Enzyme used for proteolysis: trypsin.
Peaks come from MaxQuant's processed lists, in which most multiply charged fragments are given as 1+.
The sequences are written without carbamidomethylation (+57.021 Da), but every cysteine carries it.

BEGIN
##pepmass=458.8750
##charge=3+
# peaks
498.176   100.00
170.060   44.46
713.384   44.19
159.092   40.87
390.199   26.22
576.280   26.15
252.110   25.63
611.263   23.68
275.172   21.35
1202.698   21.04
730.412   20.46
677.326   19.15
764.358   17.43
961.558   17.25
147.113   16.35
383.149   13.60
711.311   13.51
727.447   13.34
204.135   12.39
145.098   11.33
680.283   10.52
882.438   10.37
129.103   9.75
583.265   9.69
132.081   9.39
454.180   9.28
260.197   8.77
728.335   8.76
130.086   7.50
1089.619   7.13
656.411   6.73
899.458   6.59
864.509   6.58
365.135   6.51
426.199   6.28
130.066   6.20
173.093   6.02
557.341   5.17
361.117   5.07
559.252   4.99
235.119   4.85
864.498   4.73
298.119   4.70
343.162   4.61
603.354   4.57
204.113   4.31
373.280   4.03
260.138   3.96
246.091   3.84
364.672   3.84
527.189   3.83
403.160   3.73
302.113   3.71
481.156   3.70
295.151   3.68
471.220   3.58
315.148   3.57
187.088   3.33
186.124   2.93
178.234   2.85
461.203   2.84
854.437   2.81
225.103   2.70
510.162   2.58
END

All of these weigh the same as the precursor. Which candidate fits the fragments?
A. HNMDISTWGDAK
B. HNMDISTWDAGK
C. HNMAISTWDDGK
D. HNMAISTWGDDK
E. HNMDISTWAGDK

B
Matched b and y ion counts: 9 for A, 11 for B, 6 for C, 5 for D and 9 for E.

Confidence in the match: almost certain
Peak labels: y1-18 = 129.103, y1-17 = 130.086, y1 = 147.113, imm W = 159.092, y2-18 = 186.124, y4-17^2 = 187.088, y2 = 204.135, int NM = 246.091, b2 = 252.110, y3 = 275.172, int WD = 302.113, int NMD = 361.117, b3-18 = 365.135, b3 = 383.149, y4 = 390.199, int TWD = 403.160, b4-17 = 481.156, b4 = 498.176, y5-17 = 559.252, y5 = 576.280, a5 = 583.265, b5 = 611.263, y6 = 677.326, b6-18 = 680.283, y7 = 764.358